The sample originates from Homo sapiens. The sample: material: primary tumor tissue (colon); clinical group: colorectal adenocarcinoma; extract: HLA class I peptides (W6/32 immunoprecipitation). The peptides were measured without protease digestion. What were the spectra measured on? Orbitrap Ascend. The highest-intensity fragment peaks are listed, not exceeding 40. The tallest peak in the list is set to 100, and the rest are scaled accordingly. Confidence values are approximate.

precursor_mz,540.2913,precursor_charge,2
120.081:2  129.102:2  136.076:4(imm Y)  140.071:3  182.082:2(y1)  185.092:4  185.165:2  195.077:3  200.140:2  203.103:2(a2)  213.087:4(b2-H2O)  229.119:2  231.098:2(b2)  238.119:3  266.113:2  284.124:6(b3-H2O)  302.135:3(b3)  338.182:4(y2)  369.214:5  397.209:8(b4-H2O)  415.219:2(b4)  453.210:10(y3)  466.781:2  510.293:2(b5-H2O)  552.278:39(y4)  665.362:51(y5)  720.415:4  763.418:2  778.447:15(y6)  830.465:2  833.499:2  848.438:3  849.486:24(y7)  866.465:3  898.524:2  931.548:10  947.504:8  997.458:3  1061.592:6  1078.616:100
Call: ETALLVDRY (very high, 99%)
Mods: none
Cleavages seen: 7 of 8
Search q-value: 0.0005
Residues whose order the peaks leave open: E1-T2